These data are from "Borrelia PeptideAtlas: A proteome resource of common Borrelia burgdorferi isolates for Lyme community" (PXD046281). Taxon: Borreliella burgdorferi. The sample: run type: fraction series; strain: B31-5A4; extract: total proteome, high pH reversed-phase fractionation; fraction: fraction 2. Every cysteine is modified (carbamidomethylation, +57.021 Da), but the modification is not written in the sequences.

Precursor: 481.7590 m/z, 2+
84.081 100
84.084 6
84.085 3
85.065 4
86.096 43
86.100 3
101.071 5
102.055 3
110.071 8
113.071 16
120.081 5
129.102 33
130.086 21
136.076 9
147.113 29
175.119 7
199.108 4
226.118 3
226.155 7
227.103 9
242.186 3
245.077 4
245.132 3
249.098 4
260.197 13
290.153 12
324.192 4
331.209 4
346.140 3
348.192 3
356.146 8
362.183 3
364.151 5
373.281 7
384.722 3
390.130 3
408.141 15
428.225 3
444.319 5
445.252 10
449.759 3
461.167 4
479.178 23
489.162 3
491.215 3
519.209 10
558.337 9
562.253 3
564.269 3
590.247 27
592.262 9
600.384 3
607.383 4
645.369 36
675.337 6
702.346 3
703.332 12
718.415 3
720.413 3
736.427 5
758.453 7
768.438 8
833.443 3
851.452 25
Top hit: (+42.01)-FEEAAIIK, 0.90
Modifications: acetylation on the N-terminus | Molecular formula: C45H71N9O14 | Monoisotopic mass: 961.5120 Da | Precursor error: -8.9 ppm | Explained intensity: 50% | Observed mass: 961.503 Da | Order taken from the database: F1-A4
Peak identities: K-NH3 immonium = 84.081, L/I immonium = 86.096, E immonium = 102.055, F immonium = 120.081, y1-H2O = 129.102, y1-NH3 = 130.086, y1 = 147.113, y2-H2O = 242.186, y2 = 260.197, y3 = 373.281, y4 = 444.319, a4 = 491.215, b4 = 519.209, a5 = 562.253, b5 = 590.247, a6 = 675.337, b6 = 703.332